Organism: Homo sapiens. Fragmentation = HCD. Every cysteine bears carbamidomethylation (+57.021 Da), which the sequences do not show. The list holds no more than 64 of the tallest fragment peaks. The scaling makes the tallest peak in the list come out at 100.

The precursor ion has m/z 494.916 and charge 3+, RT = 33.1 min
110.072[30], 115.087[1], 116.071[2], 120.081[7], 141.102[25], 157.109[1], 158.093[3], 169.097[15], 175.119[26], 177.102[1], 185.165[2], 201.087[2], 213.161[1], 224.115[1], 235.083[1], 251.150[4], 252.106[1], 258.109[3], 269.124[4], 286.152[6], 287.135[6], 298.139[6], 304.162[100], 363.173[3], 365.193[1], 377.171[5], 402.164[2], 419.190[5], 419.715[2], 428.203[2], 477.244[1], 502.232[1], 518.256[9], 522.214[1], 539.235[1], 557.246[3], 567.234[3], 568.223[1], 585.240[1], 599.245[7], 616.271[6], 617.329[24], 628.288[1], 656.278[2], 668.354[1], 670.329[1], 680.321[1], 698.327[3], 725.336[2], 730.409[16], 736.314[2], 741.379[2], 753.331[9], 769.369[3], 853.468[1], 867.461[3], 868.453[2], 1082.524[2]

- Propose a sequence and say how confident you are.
  PAEGFNHLVVDER 0.99

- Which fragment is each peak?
  110.072 is immonium H, 120.081 is immonium F, 141.102 is a2, 157.109 is y1-H2O, 158.093 is y1-NH3, 169.097 is b2, 175.119 is y1, 185.165 is internal LV-CO, 201.087 is internal AE, 213.161 is internal LV, 251.150 is internal HL, 258.109 is internal AEG, 286.152 is y2-H2O, 287.135 is y2-NH3, 298.139 is b3, 304.162 is y2, 365.193 is internal NHL, 377.171 is b7²⁺, 402.164 is y3-NH3, 419.190 is y3, 502.232 is b5, 518.256 is y4, 599.245 is b6-NH3, 616.271 is b6, 617.329 is y5, 725.336 is a7, 730.409 is y6, 736.314 is b7-NH3, 753.331 is b7, 867.461 is y7

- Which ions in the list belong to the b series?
  b2, b3, b5, b6 and b7.

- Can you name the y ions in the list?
  y1, y2, y3, y4, y5, y6 and y7.